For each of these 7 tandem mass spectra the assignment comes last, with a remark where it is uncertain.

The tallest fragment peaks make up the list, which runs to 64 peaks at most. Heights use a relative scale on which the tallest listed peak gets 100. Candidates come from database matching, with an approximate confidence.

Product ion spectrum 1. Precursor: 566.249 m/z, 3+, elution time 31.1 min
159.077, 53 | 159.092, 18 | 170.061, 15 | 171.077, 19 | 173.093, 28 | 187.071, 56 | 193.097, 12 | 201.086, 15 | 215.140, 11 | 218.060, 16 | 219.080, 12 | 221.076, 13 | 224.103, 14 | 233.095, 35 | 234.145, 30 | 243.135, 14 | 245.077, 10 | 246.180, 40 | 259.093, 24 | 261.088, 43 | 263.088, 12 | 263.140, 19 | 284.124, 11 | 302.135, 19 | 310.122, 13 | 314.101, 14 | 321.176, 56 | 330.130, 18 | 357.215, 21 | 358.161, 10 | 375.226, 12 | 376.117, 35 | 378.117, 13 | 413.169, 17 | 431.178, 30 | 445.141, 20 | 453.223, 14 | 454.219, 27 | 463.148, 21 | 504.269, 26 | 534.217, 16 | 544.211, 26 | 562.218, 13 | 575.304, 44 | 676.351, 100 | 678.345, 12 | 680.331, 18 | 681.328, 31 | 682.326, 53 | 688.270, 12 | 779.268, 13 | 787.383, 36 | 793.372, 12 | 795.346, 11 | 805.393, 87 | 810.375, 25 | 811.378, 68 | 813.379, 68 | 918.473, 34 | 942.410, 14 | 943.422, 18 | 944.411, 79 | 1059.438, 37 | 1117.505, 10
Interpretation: MEDSVGC[+57.0215]LETAEEVK, probability 99%
Matched peaks: 676.35 [y6+], 805.39 [y7+], 575.30 [y5+], 261.09 [b2+], 246.18 [y2+], 787.38 [y7-H2O+], 233.10 [a2+], 376.12 [b3+], 918.47 [y8+], 431.18 [internal EDSV], 544.21 [b5-H2O+], 504.27 [y4+], 463.15 [b4+], 357.22 [y3-H2O+], 445.14 [b4-H2O+], 302.14 [internal DSV], 330.13 [internal AEE], 779.27 [b7+], 562.22 [b5+], 375.23 [y3+], 284.12 [internal DSV-H2O], 1117.51 [y10-H2O+], 358.16 [internal EEV]

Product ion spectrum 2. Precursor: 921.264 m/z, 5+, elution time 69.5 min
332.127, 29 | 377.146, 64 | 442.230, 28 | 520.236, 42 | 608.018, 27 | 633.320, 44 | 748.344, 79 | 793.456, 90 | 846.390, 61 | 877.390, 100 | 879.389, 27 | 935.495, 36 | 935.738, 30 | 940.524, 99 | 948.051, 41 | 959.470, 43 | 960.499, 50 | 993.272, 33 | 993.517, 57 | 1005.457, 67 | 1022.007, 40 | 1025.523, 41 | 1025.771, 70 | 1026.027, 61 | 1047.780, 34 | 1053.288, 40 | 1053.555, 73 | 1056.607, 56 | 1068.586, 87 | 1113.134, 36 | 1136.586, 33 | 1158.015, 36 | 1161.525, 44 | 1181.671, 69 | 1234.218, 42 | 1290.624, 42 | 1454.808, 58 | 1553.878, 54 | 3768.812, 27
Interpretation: DNFQETMEAMHIMGFSHEEILSMLKVVSSVLQFGNISFKK, probability 90%
Matched peaks: 940.52 [y8+], 793.46 [y7+], 1068.59 [y9+], 1181.67 [y10+], 377.15 [b3+], 1454.81 [y13+], 1056.61 [y19++], 1553.88 [y14+], 1234.22 [y22++], 1113.13 [y20++], 332.13 [internal MEA]

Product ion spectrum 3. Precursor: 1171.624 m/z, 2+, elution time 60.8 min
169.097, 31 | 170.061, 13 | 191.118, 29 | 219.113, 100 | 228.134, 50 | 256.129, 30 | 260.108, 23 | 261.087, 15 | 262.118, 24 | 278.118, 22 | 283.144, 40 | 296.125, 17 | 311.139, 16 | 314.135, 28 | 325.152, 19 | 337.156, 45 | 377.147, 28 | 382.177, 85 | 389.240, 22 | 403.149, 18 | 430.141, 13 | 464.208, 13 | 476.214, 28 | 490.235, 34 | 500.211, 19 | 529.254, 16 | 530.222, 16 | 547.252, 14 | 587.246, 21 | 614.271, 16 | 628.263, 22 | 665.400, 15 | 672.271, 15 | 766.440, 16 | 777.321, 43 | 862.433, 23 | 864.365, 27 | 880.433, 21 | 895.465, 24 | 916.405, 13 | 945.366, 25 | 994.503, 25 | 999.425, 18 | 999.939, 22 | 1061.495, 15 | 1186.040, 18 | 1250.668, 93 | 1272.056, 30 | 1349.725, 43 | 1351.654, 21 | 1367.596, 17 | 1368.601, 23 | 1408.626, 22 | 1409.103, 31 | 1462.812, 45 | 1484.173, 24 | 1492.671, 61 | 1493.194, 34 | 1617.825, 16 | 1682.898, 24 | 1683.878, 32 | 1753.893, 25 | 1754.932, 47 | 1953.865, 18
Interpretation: INFDVAGYIVGANIETYLLEK, probability 99%
Matched peaks: 1250.67 [y11+], 228.13 [b2+], 1462.81 [y13+], 1349.73 [y12+], 490.24 [b4+], 377.15 [internal NFD], 476.21 [internal NFDV], 1682.90 [y15+], 895.47 [y7+], 389.24 [y3+], 880.43 [b8+], 766.44 [y6+], 665.40 [y5+]

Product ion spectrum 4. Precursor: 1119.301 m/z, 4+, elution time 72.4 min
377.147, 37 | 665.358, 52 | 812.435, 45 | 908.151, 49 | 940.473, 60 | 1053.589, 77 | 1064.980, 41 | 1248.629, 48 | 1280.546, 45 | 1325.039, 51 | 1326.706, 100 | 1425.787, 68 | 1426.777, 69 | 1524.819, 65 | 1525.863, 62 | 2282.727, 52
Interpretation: DNFQETMEAMHIMGFSHEEILSMLKVVSSVLQFGNISFK, probability 60%
Matched peaks: 1326.71 [y12+], 1053.59 [y9+], 1425.79 [y13+], 1524.82 [y14+], 940.47 [y8+], 665.36 [y6+], 812.44 [y7+], 1280.55 [b22-H2O++], 377.15 [b3+]

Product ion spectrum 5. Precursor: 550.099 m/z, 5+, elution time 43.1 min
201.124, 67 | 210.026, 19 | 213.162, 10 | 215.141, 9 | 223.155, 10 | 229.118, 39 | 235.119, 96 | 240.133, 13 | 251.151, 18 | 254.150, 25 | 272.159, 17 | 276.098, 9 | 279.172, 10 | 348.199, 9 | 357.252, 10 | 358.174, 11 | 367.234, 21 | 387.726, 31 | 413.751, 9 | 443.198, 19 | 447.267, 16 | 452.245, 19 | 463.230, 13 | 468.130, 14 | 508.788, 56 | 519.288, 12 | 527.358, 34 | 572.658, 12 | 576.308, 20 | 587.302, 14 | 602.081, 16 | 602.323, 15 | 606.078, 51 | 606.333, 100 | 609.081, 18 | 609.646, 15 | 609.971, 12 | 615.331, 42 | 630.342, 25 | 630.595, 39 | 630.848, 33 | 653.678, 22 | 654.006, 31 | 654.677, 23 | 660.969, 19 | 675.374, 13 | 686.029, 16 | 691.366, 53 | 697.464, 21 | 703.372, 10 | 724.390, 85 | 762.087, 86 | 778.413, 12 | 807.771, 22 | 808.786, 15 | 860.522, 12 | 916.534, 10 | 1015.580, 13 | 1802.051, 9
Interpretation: LDPHLVLDQLRC[+57.0215]NGVLEGIRIC[+57.0215]R, probability 90%
Matched peaks: 762.09 [y19+++], 724.39 [y18+++], 201.12 [a2+], 508.79 [y8++], 691.37 [y17+++], 615.33 [b16+++], 229.12 [b2+], 387.73 [y6++], 807.77 [y20+++], 653.68 [y16+++], 576.31 [b5+], 452.25 [b8++], 587.30 [y4-NH3+], 463.23 [b4+], 675.37 [b6+]

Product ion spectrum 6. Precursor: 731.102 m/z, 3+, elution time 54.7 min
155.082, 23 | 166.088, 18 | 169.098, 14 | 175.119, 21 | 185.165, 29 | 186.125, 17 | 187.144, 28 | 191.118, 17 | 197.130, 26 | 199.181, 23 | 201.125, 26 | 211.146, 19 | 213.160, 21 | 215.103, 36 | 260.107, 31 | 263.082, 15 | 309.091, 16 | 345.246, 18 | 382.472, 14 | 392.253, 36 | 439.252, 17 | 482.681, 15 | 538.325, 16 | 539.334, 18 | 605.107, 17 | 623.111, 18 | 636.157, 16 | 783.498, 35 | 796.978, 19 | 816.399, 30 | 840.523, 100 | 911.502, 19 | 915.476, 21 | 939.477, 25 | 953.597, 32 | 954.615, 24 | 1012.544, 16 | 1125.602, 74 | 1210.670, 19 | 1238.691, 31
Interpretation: VDC[+57.0215]TALRPVLILGPLLDVVK, probability 90%
Matched peaks: 840.52 [y8+], 1125.60 [b10+], 215.10 [b2+], 392.25 [y7++], 783.50 [y7+], 953.60 [y9+], 1238.69 [b11+], 816.40 [b7+], 185.17 [internal VL-CO], 197.13 [internal PV], 155.08 [internal GP], 213.16 [internal VL], 211.15 [internal PL], 345.25 [y3+], 439.25 [internal PLLD], 538.33 [internal PLLDV], 1012.54 [b9+]

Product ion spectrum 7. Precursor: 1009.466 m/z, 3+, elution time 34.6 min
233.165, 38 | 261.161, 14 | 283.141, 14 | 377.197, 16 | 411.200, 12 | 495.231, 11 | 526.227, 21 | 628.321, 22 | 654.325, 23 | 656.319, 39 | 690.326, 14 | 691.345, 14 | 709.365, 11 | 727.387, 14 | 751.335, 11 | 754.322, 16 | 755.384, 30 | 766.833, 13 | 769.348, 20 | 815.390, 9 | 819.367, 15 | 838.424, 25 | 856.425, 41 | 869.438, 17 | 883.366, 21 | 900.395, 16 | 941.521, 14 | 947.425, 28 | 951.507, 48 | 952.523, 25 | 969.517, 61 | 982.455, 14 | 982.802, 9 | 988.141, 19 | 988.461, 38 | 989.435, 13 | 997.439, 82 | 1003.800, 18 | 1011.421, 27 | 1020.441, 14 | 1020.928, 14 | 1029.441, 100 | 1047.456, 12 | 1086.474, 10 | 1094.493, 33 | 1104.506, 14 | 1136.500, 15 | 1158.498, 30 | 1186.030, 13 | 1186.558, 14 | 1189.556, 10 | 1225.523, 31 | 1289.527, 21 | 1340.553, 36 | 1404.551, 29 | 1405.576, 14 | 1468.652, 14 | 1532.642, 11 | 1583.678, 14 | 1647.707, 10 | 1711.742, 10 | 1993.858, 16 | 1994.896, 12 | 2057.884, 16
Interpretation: FLSNGHVTIPGQQDKDMFQETM[+15.9949]EAMR, probability 95%
Matched peaks: 1029.44 [y17++], 997.44 [y17-CH4SO++], 969.52 [b9+], 951.51 [b9-H2O+], 856.43 [b8+], 656.32 [b6+], 233.17 [a2+], 1094.49 [y9-CH4SO+], 755.38 [b7+], 1158.50 [y9+], 1404.55 [y11+], 947.43 [y8-CH4SO+], 1011.42 [y8+], 838.42 [b8-H2O+], 654.33 [internal PGQQDK], 628.32 [a6+], 1289.53 [y10+], 526.23 [internal PGQQD], 883.37 [y7+], 1003.80 [precursor-NH3+++], 869.44 [b16++], 377.20 [y3+], 2057.88 [y17+], 754.32 [y6+], 1136.50 [y19++], 819.37 [y7-CH4SO+], 1583.68 [y13-CH4SO+], 1020.44 [y17-H2O++], 1104.51 [y19-CH4SO++], 261.16 [b2+], 941.52 [a9+], 727.39 [a7+], 690.33 [y6-CH4SO+], 283.14 [internal PGQ], 1020.93 [y17-NH3++], 1468.65 [y12-CH4SO+], 766.83 [y12++], 1186.03 [y20++], 411.20 [internal PGQQ], 1532.64 [y12+], 1647.71 [y13+], 1711.74 [y14-CH4SO+]

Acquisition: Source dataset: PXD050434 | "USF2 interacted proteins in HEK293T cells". The sample was taken from Homo sapiens. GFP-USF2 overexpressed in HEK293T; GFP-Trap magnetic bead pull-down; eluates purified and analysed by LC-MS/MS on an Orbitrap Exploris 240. The sample: strain: HEK293T; material: cells; genotype: overexpression of GFP-USF2; treatment: GFP-Trap pull-down (bait GFP-USF2); extract: GFP-Trap eluate. Cleaved with trypsin. Acquisition: HCD on Orbitrap Exploris 240.